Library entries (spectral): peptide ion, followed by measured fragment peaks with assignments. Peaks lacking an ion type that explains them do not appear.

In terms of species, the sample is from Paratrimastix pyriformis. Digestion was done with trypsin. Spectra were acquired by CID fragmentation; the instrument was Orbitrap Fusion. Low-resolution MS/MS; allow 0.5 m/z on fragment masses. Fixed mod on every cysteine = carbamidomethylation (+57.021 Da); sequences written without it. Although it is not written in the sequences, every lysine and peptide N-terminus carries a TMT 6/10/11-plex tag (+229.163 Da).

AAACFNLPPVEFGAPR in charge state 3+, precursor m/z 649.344
272.24 3 y2
432.85 16 b6²⁺
443.29 2 b3
485.45 100 y9²⁺
489.53 79 b7²⁺
537.92 3 b8²⁺
603.20 11 b4
604.34 2 b4 isotope
676.33 4 y6
802.53 5 b13²⁺
864.47 14 b6
865.55 5 b6 isotope
872.46 8 y8
873.41 3 y8 isotope
951.45 14 y9-H2O
969.54 33 y9
977.46 26 b7
978.49 19 b7 isotope
Assignment confidence: near certain, 99%